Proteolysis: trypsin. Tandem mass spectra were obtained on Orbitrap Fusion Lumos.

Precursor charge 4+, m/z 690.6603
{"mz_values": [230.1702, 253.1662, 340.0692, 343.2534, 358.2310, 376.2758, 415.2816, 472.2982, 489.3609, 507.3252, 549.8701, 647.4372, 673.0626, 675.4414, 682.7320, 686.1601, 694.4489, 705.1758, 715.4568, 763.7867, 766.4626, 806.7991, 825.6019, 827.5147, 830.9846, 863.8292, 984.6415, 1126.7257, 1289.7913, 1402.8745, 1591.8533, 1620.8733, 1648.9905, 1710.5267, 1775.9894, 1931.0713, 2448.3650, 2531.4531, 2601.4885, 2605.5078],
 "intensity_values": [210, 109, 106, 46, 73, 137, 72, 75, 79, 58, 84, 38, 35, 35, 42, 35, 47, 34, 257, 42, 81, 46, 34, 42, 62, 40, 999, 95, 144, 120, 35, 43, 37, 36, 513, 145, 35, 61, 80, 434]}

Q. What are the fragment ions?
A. {"230.1702": "cleaved tag", "343.2534": "b1", "358.2310": "y4++", "376.2758": "y1", "415.2816": "b3++", "472.2982": "b2", "489.3609": "y2", "507.3252": "b5++", "686.1601": "precursor-H2O++++", "715.4568": "y4", "766.4626": "b9++", "830.9846": "b10++", "984.6415": "y6", "1126.7257": "b6", "1289.7913": "b7", "1402.8745": "b8", "1775.9894": "b11", "1931.0713": "y14"}

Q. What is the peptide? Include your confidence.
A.
* [+229.1629]-LEK[+229.1629]PSLYLEEDIRPEIK[+229.1629] (confidence 99%)

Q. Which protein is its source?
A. Stearoyl-CoA desaturase (SCD, A0A8P0PLF0), residues 35 to 51.

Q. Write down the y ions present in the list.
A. y1, y2, y4, y6 and y14.

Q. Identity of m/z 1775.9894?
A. The signal at m/z 1775.9894 is annotated b11: the first 11 residues (LEKPSLYLEED), charge 1+.